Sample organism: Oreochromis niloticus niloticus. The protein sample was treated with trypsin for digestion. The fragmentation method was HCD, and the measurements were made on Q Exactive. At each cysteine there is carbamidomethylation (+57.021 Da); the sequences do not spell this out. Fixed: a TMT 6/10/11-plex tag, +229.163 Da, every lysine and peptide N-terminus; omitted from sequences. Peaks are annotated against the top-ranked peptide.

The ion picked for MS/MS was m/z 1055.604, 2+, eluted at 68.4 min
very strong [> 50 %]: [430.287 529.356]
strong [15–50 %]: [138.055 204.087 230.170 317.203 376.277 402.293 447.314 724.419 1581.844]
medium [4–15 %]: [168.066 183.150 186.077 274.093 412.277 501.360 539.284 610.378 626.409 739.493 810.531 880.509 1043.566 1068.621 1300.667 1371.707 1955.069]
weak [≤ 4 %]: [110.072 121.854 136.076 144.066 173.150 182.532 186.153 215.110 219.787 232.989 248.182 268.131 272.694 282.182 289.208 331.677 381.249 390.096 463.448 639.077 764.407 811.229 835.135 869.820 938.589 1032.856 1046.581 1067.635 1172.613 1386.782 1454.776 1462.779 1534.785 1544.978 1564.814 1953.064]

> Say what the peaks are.
y1 = 376.28, y2 = 447.31, y3 = 610.38, y4 = 724.42, y6 = 880.51, y7 = 1043.57, y8 = 1172.61, y9 = 1300.67, y10 = 1371.71, y12 = 1581.84, b1 = 317.20, b2 = 430.29, b3 = 529.36, b4 = 626.41, b5 = 739.49, b6 = 810.53, b7 = 938.59, b8 = 1067.64, b11 = 1386.78, y12-NH3 = 1564.81, b2-H2O = 412.28, a1 = 289.21, a2 = 402.29, a3 = 501.36, PIA internal = 282.18, VPIA internal = 381.25, PIAQE internal = 539.28, imm. Y = 136.08, tag ion = 230.17

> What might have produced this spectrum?
SIVPIAQEYGVNYAK
Match confidence: high, 99%